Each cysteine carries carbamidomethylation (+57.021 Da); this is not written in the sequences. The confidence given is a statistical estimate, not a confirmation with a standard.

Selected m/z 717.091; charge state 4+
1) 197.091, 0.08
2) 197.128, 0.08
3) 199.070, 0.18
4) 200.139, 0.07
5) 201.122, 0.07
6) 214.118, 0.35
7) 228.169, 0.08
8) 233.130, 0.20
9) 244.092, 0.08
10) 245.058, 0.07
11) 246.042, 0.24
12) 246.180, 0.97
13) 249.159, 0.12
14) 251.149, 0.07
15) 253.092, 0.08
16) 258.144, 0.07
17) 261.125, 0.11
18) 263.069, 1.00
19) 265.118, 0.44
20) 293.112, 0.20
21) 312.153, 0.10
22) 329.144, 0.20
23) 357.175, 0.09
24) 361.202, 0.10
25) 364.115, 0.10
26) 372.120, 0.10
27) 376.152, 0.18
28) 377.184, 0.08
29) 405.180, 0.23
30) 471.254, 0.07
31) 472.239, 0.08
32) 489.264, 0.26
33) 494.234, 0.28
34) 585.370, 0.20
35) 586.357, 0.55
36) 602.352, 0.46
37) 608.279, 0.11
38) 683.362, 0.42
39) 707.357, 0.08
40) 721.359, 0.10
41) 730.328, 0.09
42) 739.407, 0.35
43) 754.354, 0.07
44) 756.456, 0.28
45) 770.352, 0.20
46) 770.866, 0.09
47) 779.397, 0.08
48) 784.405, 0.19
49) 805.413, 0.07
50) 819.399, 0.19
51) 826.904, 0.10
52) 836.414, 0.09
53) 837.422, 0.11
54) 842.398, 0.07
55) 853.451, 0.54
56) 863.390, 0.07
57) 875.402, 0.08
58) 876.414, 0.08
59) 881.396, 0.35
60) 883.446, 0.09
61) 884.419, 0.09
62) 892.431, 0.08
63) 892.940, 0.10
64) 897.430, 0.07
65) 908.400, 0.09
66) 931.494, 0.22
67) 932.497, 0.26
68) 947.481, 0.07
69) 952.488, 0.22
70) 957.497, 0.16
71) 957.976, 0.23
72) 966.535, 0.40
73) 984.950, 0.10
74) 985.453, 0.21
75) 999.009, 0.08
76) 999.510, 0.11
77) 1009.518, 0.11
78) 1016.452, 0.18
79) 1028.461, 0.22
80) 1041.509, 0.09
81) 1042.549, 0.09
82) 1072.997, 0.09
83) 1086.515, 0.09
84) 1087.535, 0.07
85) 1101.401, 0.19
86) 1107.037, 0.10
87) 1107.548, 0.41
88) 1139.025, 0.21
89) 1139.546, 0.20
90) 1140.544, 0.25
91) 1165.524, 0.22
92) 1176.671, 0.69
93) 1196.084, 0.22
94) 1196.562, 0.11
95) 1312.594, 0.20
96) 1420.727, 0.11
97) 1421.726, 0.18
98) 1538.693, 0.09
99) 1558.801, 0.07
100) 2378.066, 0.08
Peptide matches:
1. NVDM[+15.9949]LSEM[+15.9949]IQDHDEPILNHLQDVK (99%)
Elemental formula: C120H193N33O44S2
Matched intensity: 35%
Cleavages seen: 14 of 23
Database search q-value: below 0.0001
Protein's organism: Mytilus edulis
Peak annotations:
y2 246.180
y3 361.202
y4 489.264
y5 602.352
y6 739.407
y7 853.451
y8 966.535
y10 1176.671
y12 1420.727
y13^2+ 779.397
y16^2+ 957.497
y19^2+ 1139.025
b2 214.118
b3 329.144
y2-18 228.169
y4-18 471.254
y4-17 472.239
y7-17 836.414
y15-17^2+ 892.431
y18-18^2+ 1086.515
y19-64^2+ 1107.037
b2-17 197.091
IQD internal 357.175
SEM[+15.9949] internal 364.115
DM[+15.9949]L internal 376.152
IQDH internal 494.234
y15-17^2+ isotope 892.940
y12 isotope 1421.726

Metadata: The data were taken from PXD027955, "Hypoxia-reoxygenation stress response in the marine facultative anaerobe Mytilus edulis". Source species: Mytilus edulis. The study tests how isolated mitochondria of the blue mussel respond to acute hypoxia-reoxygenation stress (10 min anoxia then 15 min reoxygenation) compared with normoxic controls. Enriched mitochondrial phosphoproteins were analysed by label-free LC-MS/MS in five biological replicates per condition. Peptides were generated by digestion with trypsin. Instrument = Q Exactive.